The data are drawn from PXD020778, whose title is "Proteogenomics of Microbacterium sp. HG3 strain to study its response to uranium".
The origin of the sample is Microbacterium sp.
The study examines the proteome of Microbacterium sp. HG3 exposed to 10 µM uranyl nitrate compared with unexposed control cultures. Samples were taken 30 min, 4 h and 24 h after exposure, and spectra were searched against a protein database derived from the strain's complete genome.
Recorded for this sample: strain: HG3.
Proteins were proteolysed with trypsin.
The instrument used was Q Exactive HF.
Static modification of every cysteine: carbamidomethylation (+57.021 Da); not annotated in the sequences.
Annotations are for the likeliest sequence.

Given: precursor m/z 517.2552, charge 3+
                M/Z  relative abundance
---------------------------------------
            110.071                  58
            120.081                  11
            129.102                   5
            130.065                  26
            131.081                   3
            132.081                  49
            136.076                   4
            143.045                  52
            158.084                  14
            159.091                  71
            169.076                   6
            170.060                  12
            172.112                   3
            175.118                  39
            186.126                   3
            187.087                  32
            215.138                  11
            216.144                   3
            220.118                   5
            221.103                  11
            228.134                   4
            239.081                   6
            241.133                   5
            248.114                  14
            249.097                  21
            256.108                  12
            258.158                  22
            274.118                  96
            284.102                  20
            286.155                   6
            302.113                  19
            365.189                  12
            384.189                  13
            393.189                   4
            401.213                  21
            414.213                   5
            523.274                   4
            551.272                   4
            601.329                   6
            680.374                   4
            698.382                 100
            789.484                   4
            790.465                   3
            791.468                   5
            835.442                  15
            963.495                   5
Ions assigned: 698.382 y6, 274.118 a2, 159.091 imm(W), 110.071 imm(H), 175.118 y1, 258.158 WV-CO internal, 401.213 y3, 284.102 b2-H2O, 302.113 b2, 835.442 y7, 384.189 y3-NH3, 365.189 VQH internal, 601.329 y5, 286.155 WV internal, 963.495 y8, 414.213 WVQ internal, 228.134 VQ internal, 523.274 y9-NH3++, 551.272 WVQH internal, 680.374 y6-H2O
Plausible peptides: {"DWWVQHPTVPER": "98%"}
Precursor error: -2.3 ppm; Matched intensity: 62%; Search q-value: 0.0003; Order not fixed by the main ion series: D1-W2, W3-V4, T8-V9, P10-E11